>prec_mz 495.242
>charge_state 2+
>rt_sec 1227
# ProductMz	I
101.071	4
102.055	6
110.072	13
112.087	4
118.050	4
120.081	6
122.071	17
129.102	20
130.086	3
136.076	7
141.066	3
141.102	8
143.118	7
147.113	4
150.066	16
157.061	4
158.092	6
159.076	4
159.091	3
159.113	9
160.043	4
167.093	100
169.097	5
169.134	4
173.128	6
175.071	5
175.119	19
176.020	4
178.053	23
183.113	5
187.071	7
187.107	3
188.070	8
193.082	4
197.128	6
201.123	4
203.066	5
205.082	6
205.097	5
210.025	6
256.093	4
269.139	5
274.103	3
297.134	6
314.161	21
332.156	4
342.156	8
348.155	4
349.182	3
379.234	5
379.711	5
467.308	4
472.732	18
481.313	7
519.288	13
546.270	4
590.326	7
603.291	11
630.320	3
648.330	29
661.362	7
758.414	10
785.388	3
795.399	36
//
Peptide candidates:
1. (cam)-HFEAVSSR 50%
2. H(cam)FEAVSSR 40%
Measured neutral mass: 988.469 Da
Fragment matches, taking the likeliest candidate:
175.12  y1 +R
349.18  y3 +SS
519.29  y5 +AV
648.33  y6 +E
795.40  y7 +F
342.16  b2 +(cam)-HF
158.09  y1-NH3
332.16  y3-NH3
630.32  y6-H2O
167.09  a1
314.16  a2
157.06  int. SS-H2O
159.11  int. VS-CO
169.10  int. VS-H2O
175.07  int. SS
187.11  int. VS
348.16  int. FEA
102.06  imm. E
110.07  imm. H
112.09  imm. R-NH3
120.08  imm. F

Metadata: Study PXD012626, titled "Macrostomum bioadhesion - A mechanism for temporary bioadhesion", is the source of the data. Sample organism: Macrostomum lignano. For digestion, trypsin was used. Peptides were fragmented with HCD and the spectra were recorded on Q Exactive.